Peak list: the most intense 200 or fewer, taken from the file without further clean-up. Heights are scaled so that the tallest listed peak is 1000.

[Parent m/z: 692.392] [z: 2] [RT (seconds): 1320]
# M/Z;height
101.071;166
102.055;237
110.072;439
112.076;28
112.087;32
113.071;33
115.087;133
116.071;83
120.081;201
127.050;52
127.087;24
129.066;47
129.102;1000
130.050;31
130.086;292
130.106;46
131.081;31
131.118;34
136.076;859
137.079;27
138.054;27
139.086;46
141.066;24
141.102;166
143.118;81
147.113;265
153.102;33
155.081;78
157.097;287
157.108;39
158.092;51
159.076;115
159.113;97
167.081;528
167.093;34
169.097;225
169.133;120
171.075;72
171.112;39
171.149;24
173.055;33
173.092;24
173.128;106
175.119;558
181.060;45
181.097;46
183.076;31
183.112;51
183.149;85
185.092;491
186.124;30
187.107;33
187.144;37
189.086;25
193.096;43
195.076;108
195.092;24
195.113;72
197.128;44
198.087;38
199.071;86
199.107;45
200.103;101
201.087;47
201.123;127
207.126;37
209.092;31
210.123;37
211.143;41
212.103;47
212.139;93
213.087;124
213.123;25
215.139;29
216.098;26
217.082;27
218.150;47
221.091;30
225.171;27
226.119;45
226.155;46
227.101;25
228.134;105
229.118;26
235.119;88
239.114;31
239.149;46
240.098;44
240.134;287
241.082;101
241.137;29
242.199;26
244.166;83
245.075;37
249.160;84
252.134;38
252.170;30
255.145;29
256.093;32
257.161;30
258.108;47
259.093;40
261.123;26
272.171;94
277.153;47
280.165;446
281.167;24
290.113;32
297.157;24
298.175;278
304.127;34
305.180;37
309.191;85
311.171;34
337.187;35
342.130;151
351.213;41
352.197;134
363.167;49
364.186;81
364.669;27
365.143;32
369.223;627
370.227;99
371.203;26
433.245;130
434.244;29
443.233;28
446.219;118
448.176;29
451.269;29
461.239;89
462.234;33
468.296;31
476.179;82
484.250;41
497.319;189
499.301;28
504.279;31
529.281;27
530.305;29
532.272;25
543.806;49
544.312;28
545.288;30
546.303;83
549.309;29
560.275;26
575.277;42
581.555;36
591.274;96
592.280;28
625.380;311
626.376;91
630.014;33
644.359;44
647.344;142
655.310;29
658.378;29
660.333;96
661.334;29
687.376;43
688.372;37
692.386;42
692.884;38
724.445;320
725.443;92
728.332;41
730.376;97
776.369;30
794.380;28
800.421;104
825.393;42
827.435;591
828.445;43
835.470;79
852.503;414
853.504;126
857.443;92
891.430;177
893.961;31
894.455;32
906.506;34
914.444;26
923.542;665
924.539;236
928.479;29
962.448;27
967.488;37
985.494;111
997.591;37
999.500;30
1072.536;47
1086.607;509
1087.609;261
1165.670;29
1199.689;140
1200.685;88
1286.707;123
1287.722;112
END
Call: PSLYAQVQKPPR
P(correct): 99%
Modified residues: none
Elemental formula: C63H102N18O17
Intensity explained: 49%
Backbone bonds with an ion: 10 of 11
Neutral mass: 1382.769 Da
Residues whose order the peaks leave open: P1-S2
Peak labels: 136.076 imm Y, 923.542 y8, 369.223 y3, 175.119 y1, 167.081 b2-H2O, 1086.607 y9, 185.092 b2, 280.165 b3-H2O, 852.503 y7, 724.445 y6, 625.380 y5, 157.097 a2, 298.175 b3, 1087.609 y9 13C, 924.539 y8 13C, 497.319 y4, 101.071 imm Q, 1199.689 y10, 352.197 y3-NH3, 433.245 a4, 201.123 int. SL, 853.504 y7 13C, 173.128 int. SL-CO, 228.134 int. QV, 200.103 int. AQ, 370.227 y3 13C, 660.333 b6, 272.171 y2, 725.443 y6 13C, 461.239 b4, 1200.685 y10 13C, 249.160 int. LY-CO, 364.186 int. SLY, 835.470 y7-NH3, 195.113 int. PP, 183.112 int. SL-H2O, 158.092 y1-NH3, 543.806 y9²⁺, 363.167 int. YAQ, 277.153 int. LY, 226.155 int. KP, 692.386 precursor²⁺, 351.213 y3-H2O, 157.108 y1-H2O, 692.884 precursor²⁺ 13C, 906.506 y8-NH3, 462.234 int. YAQV, 112.087 imm R-NH3, 504.279 a5, 257.161 int. QK, 661.334 b6 13C, 255.145 y2-NH3, 451.269 int. QKPP, 544.312 y9²⁺ 13C, 443.233 b4-H2O, 137.079 imm Y 13C, 532.272 b5, 281.167 b3-H2O 13C

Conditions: The sample comes from Homo sapiens. Recorded for this sample: strain: HUVEC (primary human umbilical vein endothelial cells); material: endothelial cells; treatment: interleukin 1-beta; extract: cytoplasmic fraction; method: Q Exactive, data-dependent acquisition, label-free. The protein sample was treated with trypsin for digestion. The fragmentation method was HCD.